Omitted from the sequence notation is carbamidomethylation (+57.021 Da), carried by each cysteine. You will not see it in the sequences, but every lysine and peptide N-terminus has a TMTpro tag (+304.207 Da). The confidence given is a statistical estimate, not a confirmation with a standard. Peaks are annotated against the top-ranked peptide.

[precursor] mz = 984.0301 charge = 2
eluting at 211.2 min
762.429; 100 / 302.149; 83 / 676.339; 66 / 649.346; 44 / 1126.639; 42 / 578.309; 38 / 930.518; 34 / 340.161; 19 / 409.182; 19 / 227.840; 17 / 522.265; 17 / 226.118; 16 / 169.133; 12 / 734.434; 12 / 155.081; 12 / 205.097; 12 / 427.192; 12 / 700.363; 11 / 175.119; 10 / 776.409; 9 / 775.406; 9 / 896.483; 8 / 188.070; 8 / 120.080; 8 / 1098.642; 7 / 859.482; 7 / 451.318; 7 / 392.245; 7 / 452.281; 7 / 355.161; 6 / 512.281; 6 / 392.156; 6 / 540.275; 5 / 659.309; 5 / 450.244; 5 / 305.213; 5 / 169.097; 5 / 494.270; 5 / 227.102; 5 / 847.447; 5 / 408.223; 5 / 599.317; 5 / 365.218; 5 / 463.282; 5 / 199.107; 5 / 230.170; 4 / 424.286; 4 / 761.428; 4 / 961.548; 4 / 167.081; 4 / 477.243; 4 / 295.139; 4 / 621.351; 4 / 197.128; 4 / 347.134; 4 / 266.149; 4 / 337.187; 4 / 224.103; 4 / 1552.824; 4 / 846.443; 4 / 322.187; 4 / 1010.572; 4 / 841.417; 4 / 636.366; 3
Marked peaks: 155.08: int(PG); 169.10: int(PA); 169.13: int(PV-CO); 197.13: int(PV); 205.10: y(1); 226.12: int(PGA); 266.15: int(PAP); 302.15: y(2); 305.21: intact tag; 340.16: int(PGAN); 365.22: int(PAPV); 392.25: b(1); 427.19: int(PGANS); 463.28: b(2); 540.28: int(PGANSI); 578.31: b(3); 621.35: a(4); 649.35: b(4); 734.43: a(5); 762.43: b(5); 841.42: y(8); 859.48: b(6); 930.52: b(7); 1098.64: a(9); 1126.64: b(9); 1552.82: b(14)
Best match: SADALPAPVPGANSIPW
Match confidence: secure, 99%
Modified residues: only the fixed ones | Calculated mass: 1966.0485 Da | Error: -1.4 ppm | Bonds covered: 11 of 16 | Specificity: one end was not made by the enzyme | Order not shown by the fragments: P8-V9, P10-S14

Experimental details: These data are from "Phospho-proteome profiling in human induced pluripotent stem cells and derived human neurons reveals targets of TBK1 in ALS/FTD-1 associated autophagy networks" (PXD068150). Organism(s): Homo sapiens. Conditions of this sample: method: TMTpro 18-plex, Orbitrap HCD MS2. Proteins were subjected to digestion with trypsin. Frag. method: HCD.